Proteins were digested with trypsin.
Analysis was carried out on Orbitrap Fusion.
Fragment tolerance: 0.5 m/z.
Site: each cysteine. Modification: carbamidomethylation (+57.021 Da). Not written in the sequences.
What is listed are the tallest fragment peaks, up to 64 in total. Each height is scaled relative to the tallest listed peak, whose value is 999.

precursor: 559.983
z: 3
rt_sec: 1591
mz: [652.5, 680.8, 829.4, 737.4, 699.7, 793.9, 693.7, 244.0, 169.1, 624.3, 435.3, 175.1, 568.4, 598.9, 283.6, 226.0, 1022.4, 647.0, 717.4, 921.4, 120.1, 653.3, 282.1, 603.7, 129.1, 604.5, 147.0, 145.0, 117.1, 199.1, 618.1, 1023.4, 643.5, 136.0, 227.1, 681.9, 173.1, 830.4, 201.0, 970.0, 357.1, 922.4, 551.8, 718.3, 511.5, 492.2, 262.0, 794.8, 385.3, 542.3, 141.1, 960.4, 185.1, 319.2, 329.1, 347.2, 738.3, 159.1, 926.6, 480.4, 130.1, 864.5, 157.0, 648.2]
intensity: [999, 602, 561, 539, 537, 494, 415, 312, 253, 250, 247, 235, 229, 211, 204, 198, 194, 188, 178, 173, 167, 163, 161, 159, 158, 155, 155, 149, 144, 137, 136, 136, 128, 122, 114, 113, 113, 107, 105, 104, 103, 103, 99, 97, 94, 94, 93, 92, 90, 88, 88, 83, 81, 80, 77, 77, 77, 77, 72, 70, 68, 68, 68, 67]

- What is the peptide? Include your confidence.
  1. SSSIPALTGFGFKPIR (confidence 99%)

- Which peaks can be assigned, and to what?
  {"y3": 385.3, "y6": 717.4, "y7": 864.5, "y8": 921.4, "y9": 1022.4, "y10(2+)": 568.4, "y11(2+)": 603.7, "y12(2+)": 652.5, "y12(3+)": 435.3, "b3": 262.0, "b3-18": 244.0, "b4-18": 357.1, "a2": 147.0, "a4": 347.2, "y1 or b2": 175.1, "immonium F": 120.1, "y6+i": 718.3, "y8+i": 922.4, "y9+i": 1023.4}

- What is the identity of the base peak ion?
  The peak at m/z 652.5 comes from y12(2+), that is, the last 12 residues (PALTGFGFKPIR), charge 2+.

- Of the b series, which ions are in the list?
  b3.

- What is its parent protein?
  Short stop, isoform H (shot, A1Z9J3, Drosophila melanogaster), residues 8744 to 8759.